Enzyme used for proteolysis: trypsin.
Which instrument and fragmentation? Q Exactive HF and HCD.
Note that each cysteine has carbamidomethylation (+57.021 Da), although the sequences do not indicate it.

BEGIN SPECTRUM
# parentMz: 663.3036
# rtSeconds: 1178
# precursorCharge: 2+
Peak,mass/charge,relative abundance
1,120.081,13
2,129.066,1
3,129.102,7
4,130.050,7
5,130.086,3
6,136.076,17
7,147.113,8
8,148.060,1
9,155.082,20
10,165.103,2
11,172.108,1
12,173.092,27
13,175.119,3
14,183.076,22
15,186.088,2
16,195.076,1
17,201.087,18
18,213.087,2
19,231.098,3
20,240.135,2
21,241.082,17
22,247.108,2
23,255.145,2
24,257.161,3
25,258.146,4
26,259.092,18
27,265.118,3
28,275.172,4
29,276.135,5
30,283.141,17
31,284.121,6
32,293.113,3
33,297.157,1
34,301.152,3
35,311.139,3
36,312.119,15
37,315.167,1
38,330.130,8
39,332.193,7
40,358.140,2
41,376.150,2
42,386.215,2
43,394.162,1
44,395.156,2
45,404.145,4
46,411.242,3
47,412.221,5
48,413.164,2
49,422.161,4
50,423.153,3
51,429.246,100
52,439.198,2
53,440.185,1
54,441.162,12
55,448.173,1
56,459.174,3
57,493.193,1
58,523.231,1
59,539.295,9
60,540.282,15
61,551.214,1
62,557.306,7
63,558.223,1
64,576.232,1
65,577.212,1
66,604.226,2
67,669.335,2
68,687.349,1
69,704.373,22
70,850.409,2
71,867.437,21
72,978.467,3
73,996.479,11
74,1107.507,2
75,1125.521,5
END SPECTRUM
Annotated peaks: y1 at 147.113; y2 at 275.172; y3 at 332.193; y4 at 429.246; y5 at 557.306; y6 at 704.373; y7 at 867.437; y8 at 996.479; y9 at 1125.521; b2 at 201.087; b3 at 330.130; b4 at 459.174; y1-H2O at 129.102; y1-NH3 at 130.086; y2-H2O at 257.161; y2-NH3 at 258.146; y3-NH3 at 315.167; y4-NH3 at 412.221; y5-NH3 at 540.282; y6-NH3 at 687.349; y7-NH3 at 850.409; y8-H2O at 978.467; y9-H2O at 1107.507; b2-H2O at 183.076; b3-H2O at 312.119; b4-H2O at 441.162; b5-H2O at 604.226; a2 at 173.092; internal PG at 155.082; internal GQ at 186.088; internal EE-CO at 231.098; internal EE-H2O at 241.082; internal EE at 259.092; internal EY-CO at 265.118; internal FQ at 276.135; internal QPG at 283.141; internal EY at 293.113; internal YF at 311.139; internal YFQ at 439.198; internal EYF at 440.185; internal AEEY at 493.193; imm F at 120.081; imm Y at 136.076
Best hit: EAEEYFQPGQK
Probability correct: 99%
Chemical formula: C59H84N14O21